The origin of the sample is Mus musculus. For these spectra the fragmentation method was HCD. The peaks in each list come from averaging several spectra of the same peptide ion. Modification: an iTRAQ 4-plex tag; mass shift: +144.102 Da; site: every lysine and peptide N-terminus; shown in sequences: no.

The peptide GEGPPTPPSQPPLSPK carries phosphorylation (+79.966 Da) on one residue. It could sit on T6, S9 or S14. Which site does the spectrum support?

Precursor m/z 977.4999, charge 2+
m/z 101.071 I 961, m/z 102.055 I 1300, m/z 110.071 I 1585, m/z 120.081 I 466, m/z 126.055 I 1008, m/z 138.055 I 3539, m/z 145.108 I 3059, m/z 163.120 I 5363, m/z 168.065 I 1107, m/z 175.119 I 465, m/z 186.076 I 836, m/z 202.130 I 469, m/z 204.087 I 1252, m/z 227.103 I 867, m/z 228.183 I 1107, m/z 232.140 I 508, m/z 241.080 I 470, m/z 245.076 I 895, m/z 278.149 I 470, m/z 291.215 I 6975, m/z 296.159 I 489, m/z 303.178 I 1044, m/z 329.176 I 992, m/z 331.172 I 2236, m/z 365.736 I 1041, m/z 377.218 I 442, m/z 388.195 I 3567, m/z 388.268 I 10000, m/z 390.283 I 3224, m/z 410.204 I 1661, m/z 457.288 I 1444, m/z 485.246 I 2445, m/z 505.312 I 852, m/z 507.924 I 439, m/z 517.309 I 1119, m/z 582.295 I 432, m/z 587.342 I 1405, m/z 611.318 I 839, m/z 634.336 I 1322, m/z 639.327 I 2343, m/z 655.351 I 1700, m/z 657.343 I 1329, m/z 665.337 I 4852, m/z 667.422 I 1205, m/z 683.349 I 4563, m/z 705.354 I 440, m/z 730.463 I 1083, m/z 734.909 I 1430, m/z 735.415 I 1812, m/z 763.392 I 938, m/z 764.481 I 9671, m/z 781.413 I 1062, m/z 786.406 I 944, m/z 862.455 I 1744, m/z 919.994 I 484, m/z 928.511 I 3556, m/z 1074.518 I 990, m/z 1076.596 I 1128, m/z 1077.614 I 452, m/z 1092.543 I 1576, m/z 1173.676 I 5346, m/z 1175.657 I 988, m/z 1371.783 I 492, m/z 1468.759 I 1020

It is S14, and not S9, that fits y6 at 862.455 and b10 at 1092.543. A modification at S14 accounts for b6 at 683.349, y6 at 862.455 and b10 at 1092.543, whereas one at T6 does not. The modification is placed on S14, which gives GEGPPTPPSQPPLS(ph)PK.

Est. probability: 99%
Labelled peaks:
* 101.07 = immonium Q
* 102.06 = immonium E
* 145.11 = intact tag
* 202.13 = b1
* 278.15 = int. PPT-H2O
* 291.22 = y1
* 296.16 = int. PPT
* 303.18 = a2
* 331.17 = b2
* 388.20 = b3
* 388.27 = y2
* 410.20 = int. PPSQ
* 457.29 = y3-H3PO4
* 485.25 = b4
* 582.30 = b5
* 587.34 = y10-H3PO4(2+)
* 655.35 = a6
* 665.34 = b6-H2O
* 667.42 = y5-H3PO4
* 683.35 = b6
* 734.91 = y13-H3PO4(2+)
* 735.42 = y13-H3PO4(2+)+i
* 764.48 = y6-H3PO4
* 862.46 = y6
* 928.51 = parent-H3PO4(2+)
* 1074.52 = b10-H2O
* 1092.54 = b10
* 1173.68 = y10-H3PO4
* 1371.78 = y12-H3PO4
* 1468.76 = b14-H3PO4